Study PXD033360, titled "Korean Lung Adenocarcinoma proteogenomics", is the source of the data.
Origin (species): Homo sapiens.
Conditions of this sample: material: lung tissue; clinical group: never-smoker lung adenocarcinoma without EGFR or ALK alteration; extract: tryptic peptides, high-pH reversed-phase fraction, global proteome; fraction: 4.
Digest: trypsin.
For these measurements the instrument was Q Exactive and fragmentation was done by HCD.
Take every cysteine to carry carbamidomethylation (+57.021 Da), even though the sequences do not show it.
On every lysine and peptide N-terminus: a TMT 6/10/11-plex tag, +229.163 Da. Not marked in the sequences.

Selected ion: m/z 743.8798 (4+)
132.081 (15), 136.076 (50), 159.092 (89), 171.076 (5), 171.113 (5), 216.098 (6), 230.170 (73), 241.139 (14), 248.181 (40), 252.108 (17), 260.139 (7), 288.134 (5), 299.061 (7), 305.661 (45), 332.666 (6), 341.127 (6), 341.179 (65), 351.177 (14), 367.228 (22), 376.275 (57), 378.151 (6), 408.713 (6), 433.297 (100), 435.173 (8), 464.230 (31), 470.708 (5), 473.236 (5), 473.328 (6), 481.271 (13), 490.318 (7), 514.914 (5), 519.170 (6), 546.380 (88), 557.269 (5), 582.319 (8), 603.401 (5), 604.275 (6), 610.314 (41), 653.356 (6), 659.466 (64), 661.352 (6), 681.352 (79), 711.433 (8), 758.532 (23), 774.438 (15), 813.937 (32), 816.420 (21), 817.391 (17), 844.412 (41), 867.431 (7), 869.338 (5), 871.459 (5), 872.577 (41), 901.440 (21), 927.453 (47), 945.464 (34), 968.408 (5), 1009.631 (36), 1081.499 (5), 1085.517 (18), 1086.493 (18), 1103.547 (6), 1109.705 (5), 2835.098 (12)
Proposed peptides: {"HNEAYTWTNPTCCVHNVIIGK": "secure, 99%"}
Modifications: only the fixed ones | Calculated mass: 2971.4839 Da | Precursor error: +2.1 ppm | Share of listed intensity explained: 81% | Cleavages seen: 14 of 20 | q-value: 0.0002 | Protein match: Oxysterol-binding protein-related protein 2 (OSBPL2, Q9H1P3) | Location: 226-246 | Order taken from the database: W7-N9, P10-V14
Assigned peaks:
136.076,immonium Y
159.092,immonium W
171.113,IG internal
216.098,TN internal
230.170,tag ion
241.139,b2^2+
252.108,HN internal
260.139,TW-CO internal
288.134,TW internal
305.661,b3^2+
332.666,b4-NH3^2+
341.179,b4^2+
351.177,VHN internal
367.228,b1
376.275,y1
433.297,y2
464.230,b6-H2O^2+
473.236,b6^2+
481.271,b2
519.170,PTCC internal
546.380,y3
557.269,b7-H2O^2+
582.319,a3
610.314,b3
653.356,a4
659.466,y4
681.352,b4
758.532,y5
813.937,y12^2+
816.420,a5
844.412,b5
872.577,y6
927.453,b6-H2O
945.464,b6
1009.631,y7